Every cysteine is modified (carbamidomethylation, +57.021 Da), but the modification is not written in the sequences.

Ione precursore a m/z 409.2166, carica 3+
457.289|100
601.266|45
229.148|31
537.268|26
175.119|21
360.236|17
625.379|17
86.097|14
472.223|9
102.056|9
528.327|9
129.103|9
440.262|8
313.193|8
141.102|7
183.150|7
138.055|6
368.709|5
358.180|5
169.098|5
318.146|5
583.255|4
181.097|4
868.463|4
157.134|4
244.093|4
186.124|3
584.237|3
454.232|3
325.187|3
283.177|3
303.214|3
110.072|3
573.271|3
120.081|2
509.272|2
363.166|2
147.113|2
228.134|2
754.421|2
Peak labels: 175.119: y1 +R, 303.214: y2 +K, 360.236: y3 +G, 457.289: y4 +P, 229.148: y4(2+), 528.327: y5 +A, 625.379: y6 +P, 313.193: y6(2+), 754.421: y7 +E, 868.463: y8 +N, 358.180: b3 +M[+15.9949]PI, 472.223: b4 +N, 601.266: b5 +E, 440.262: y4-NH3, 368.709: y7-H2O(2+), 181.097: b2-CH4SO, 537.268: b5-CH4SO, 583.255: b5-H2O, 584.237: b5-NH3, 573.271: a5, 141.102: PA-CO internal, 169.098: PA internal, 186.124: GK internal, 228.134: IN internal, 244.093: NE internal, 283.177: PGK internal, 325.187: PIN internal, 454.232: PINE internal, 86.097: immonium L/I, 102.056: immonium E
First choice: M[+15.9949]PINEPAPGKR - 99%
PTMs: oxidation on M1 | Formula: C52H88N16O16S | Calculated mass: 1224.6285 Da | Error: -0.4 ppm | Bond coverage: 8 of 10 | Protein match: 4-hydroxyphenylpyruvate dioxygenase (hpda, A0A671TRB6) | Residues: 239-249 | Precursor neutral mass: 1224.628 Da | Residues the ladder does not order: M1-I3

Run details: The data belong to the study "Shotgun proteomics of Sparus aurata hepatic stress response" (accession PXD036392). The sample derives from Sparus aurata. Recorded for this sample: material: liver; trial: overcrowding; time: 54 days. Peptides were generated by digestion with trypsin. Source instrument: Q Exactive.